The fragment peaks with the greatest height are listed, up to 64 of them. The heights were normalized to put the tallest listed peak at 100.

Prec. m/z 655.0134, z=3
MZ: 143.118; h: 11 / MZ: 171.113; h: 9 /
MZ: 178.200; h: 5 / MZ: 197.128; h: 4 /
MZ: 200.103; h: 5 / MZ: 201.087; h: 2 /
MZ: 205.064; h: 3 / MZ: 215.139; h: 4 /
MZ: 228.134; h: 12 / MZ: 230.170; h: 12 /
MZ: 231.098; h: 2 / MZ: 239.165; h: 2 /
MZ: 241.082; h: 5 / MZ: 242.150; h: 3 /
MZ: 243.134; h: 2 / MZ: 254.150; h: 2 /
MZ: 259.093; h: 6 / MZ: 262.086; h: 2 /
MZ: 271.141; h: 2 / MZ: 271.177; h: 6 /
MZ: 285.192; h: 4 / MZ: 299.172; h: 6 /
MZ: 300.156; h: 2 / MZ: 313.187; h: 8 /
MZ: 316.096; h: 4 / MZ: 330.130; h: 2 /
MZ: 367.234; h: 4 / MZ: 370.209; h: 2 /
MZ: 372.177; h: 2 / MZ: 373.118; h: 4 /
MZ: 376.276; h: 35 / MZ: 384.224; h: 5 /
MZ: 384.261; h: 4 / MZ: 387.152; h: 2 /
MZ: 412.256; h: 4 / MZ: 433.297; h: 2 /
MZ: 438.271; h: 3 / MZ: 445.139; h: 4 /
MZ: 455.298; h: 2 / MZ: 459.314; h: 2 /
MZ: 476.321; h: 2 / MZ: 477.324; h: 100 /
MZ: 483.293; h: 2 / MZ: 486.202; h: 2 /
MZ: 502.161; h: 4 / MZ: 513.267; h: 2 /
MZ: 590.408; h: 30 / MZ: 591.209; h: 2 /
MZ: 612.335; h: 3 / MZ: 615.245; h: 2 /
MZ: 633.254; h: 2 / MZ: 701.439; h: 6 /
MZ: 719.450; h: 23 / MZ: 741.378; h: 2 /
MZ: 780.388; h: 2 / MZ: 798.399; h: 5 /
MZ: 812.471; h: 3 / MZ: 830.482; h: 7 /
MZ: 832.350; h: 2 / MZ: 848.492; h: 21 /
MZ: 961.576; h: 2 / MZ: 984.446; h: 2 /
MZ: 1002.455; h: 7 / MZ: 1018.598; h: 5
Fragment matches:
ion	m/z
a2	143.118
b2	171.113
internal IT-H2O	197.128
internal AGA	200.103
internal AE	201.087
internal GM[+15.9949]	205.064
internal IT	215.139
b3	228.134
tag ion	230.170
internal EE-CO	231.098
y2++	239.165
internal EE-H2O	241.082
internal GAL	242.150
internal LE	243.134
internal EE	259.093
internal GM[+15.9949]G	262.086
a4	271.177
b4	299.172
internal GLE	300.156
internal AGAL	313.187
internal AEE	330.130
internal LEE	372.177
y1	376.276
a5	384.261
internal AEEG	387.152
b5	412.256
a6	455.298
y2-H2O	459.314
y2	477.324
b6	483.293
y3	590.408
b7	612.335
y4-H2O	701.439
y4	719.450
b8	741.378
b9-H2O	780.388
b9	798.399
y5-H2O	830.482
y5	848.492
y6	961.576
b11-H2O	984.446
b11	1002.455
y7	1018.598
Top candidate: VAGALAEEGM[+15.9949]GLEEITK[+229.1629] [99%]
Elemental formula: C81[13C]4H144N19[15N]O30S
Calculated monoisotopic mass: 1962.0182 Da
Mass error: +0.1 ppm
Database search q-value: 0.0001
Source protein: Triokinase/FMN cyclase (Tkfc, Q8VC30)
Protein positions: 163-179
Organism: Mus musculus
Measured neutral mass: 1962.018 Da
Order taken from the database: V1-A2

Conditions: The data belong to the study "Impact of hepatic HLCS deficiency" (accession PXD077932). The sample analysed here came from Mus musculus. Sample conditions: run type: fraction series; material: liver; genotype: Hlcs floxed; time: 24 h fasted; tmt mix: eGFP-injected control and iCre-injected Hlcs liver knockout; fraction: 11. Proteins were digested with trypsin. Measured on Orbitrap Fusion Lumos (HCD).